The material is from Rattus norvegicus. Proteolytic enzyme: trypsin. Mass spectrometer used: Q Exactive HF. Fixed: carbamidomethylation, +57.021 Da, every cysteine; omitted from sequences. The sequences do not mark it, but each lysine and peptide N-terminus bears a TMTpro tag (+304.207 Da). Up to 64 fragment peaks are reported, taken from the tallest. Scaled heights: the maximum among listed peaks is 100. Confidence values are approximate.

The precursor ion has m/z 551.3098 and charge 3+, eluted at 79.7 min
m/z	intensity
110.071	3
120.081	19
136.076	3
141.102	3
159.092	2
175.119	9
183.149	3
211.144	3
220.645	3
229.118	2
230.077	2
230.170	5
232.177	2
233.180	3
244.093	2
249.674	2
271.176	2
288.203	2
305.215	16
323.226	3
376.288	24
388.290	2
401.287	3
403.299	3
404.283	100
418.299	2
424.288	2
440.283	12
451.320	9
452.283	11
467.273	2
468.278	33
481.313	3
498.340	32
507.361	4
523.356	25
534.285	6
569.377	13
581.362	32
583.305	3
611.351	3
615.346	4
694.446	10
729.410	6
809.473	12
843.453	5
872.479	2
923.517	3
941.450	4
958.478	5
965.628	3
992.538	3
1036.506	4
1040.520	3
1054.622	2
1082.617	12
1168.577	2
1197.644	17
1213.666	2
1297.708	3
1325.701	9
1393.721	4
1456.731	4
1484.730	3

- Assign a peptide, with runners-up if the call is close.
    YLLDNCAPLLR, near certain, 99%

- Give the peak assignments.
  imm. Y: 136.076
y1: 175.119
y4^2: 249.674
y2-NH3: 271.176
y2: 288.203
intact tag: 305.215
y3: 401.287
a1: 440.283
b1: 468.278
y4-NH3: 481.313
y4: 498.340
y5: 569.377
b2: 581.362
b3: 694.446
y6: 729.410
b4: 809.473
y7: 843.453
b5: 923.517
y8-NH3: 941.450
y8: 958.478

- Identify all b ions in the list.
  b1, b2, b3, b4 and b5.